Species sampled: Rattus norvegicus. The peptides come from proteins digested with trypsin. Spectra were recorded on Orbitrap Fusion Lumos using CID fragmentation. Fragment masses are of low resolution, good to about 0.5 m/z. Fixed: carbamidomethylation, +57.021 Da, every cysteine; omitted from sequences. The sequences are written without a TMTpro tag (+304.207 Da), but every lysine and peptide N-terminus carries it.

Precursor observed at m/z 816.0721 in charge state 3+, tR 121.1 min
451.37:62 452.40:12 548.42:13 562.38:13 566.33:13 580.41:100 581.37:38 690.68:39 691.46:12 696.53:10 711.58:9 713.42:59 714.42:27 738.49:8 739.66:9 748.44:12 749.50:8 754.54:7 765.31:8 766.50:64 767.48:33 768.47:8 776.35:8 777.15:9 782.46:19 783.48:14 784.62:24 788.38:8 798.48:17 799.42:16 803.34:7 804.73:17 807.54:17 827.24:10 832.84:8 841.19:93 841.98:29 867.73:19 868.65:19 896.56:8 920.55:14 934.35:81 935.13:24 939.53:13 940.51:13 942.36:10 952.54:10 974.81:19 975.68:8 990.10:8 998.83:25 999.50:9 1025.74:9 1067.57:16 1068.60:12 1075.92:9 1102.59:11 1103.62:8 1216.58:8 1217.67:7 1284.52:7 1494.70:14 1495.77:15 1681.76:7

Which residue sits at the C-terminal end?
That is lysine (K).

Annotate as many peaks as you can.
y1+ +K 451.37; y2+ +E 580.41; y3+ +W 766.50; y4+ +W 952.54; y5+ +D 1067.57; y8++ +YNY 754.54; y10++ +PE 867.73; b2+ +NF 566.33; b3+ +F 713.42; b5+ +PE 939.53; b6+ +Y 1102.59; b7+ +N 1216.58; b8++ +Y 690.68; b9+ +D 1494.70; b10++ +W 841.19; b11++ +W 934.35; b12++ +E 998.83; y2-H2O+ 562.38; b2-H2O+ 548.42; a4+ 782.46; y1+ iso1 452.40; y2+ iso1 581.37; b3+ iso1 714.42; y3+ iso1 767.48; y5+ iso1 1068.60; b6+ iso1 1103.62; b7+ iso1 1217.67; b9+ iso1 1495.77

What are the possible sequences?
* NFFPEYNYDWWEK | very high

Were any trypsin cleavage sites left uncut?
Zero missed sites.

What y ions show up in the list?
y1, y2, y3, y4, y5, y8 and y10.

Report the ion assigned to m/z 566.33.
It is b2+ at m/z 566.33: the first 2 residues (NF), charge 1+.